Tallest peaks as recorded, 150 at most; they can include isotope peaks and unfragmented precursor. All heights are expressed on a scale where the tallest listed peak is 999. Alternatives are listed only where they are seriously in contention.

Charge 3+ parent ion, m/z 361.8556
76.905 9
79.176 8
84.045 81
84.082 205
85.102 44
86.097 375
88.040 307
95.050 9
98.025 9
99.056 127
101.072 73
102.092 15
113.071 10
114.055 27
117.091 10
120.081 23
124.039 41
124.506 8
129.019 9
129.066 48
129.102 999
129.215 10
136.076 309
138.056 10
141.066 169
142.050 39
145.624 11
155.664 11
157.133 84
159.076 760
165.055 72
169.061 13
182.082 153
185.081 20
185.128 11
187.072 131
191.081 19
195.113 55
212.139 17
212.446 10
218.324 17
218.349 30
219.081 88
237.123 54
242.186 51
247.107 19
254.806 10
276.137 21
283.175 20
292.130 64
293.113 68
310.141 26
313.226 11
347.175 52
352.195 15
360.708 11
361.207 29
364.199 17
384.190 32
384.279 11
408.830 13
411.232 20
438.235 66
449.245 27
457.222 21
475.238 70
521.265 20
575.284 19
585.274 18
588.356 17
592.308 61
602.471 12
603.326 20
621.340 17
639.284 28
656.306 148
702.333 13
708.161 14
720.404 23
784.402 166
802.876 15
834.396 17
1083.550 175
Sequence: DALKAM(+15.99)KQY
ID confidence: near certain, 99%
Chemical formula: C47H78N12O15S | Calculated monoisotopic mass: 1082.5430 Da | Explained intensity: 61% | Bond coverage: 7 of 8 | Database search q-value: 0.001 | Neutral mass: 1082.545 Da | Order not fixed by the main ion series: D1-A2
Assigned peaks:
182.082	y1
310.141	y2
438.235	y3
585.274	y4
656.306	y5
784.402	y6
449.245	y7^2
187.072	b2
292.130	y2-H2O
293.113	y2-NH3
592.308	y5-CH4SO
639.284	y5-NH3
720.404	y6-CH4SO
384.190	y6-NH3^2
169.061	b2-H2O
88.040	a1
159.076	a2
1083.550	parent
157.133	internal AL-CO
185.128	internal AL
219.081	internal AM(+15.99)
242.186	internal LK
276.137	internal M(+15.99)K
313.226	internal ALK
347.175	internal KAM(+15.99)
84.045	Imm-Q-NH3
84.082	Imm-K-NH3
86.097	Imm-L/I
101.072	Imm-Q
136.076	Imm-Y

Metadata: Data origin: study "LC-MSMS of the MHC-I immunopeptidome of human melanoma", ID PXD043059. Species: Homo sapiens. Sample details: extract: MHC class I immunoprecipitated peptides. The peptides were measured without protease digestion. Spectra were acquired on orbitrap.